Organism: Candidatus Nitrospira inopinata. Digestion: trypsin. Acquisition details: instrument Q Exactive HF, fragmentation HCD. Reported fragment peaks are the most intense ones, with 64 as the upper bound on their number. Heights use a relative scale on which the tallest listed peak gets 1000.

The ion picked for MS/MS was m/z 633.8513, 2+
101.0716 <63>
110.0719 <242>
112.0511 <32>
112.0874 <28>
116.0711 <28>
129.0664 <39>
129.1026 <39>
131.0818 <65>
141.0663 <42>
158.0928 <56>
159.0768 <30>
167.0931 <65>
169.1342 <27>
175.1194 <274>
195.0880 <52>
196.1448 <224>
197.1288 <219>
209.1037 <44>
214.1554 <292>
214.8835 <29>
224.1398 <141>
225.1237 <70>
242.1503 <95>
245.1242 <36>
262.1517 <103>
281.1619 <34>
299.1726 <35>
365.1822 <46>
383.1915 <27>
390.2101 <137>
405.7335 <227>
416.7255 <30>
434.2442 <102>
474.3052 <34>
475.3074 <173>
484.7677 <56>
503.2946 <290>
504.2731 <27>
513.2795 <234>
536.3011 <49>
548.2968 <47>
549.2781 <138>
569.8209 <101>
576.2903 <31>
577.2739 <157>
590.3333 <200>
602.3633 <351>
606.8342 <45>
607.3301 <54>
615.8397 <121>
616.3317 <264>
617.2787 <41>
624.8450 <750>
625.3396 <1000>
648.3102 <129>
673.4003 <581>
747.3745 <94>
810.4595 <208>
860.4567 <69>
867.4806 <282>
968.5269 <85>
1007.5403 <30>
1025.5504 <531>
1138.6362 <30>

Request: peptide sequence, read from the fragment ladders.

Precursor (2+) at m/z 633.8513: neutral mass 1265.688 Da.

y ions in order from the C-terminus, measured from water plus a proton (19.018):
y1 175.1194: +156.1016 = R
y2 262.1517: +87.0323 = S
y3 390.2101: +128.0584 = Q
y4 503.2946: +113.0845 = L/I
y5 602.3633: +99.0687 = V
y6 673.4003: +71.0370 = A
y7 810.4595: +137.0592 = H
y8 867.4806: +57.0211 = G
y9 968.5269: +101.0463 = T
y10 1025.5504: +57.0235 = G
y11 1138.6362: +113.0858 = L/I
Step from the final y ion to the whole peptide (MH+): 128.06 = Q

b series, read from the N-terminus, starting from a proton (1.007):
b2 242.1503: +241.1430 = a gap that fits L/I + Q (order open)
b3 299.1726: +57.0223 = G

So the match is QLGTGHAVLQSR, and its mass works out to 1265.684 Da. The steps do not tell L from I, so the letters chosen there are not shown by the ladders.

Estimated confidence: secure
Peak identities:
- a(1), 101.0716
- imm H, 110.0719
- imm R-17, 112.0874
- int. GT-28, 131.0818
- int. GT-18, 141.0663
- y(1)-17, 158.0928
- int. GT, 159.0768
- int. GH-28, 167.0931
- y(1), 175.1194
- int. GH, 195.0880
- int. HA, 209.1037
- a(2), 214.1554
- b(2)-18, 224.1398
- b(2)-17, 225.1237
- b(2), 242.1503
- y(2)-17, 245.1242
- y(2), 262.1517
- b(3)-18, 281.1619
- b(3), 299.1726
- b(4)-17, 383.1915
- y(3), 390.2101
- y(7)^2+, 405.7335
- y(8)^2+, 434.2442
- y(9)^2+, 484.7677
- y(4), 503.2946
- y(10)-18^2+, 504.2731
- y(10)^2+, 513.2795
- y(11)^2+, 569.8209
- b(6)-18, 576.2903
- b(6)-17, 577.2739
- y(5), 602.3633
- precursor-18^2+, 624.8450
- precursor-17^2+, 625.3396
- b(7)-17, 648.3102
- y(6), 673.4003
- b(8)-17, 747.3745
- y(7), 810.4595
- b(9)-17, 860.4567
- y(8), 867.4806
- y(9), 968.5269
- y(10)-18, 1007.5403
- y(10), 1025.5504
- y(11), 1138.6362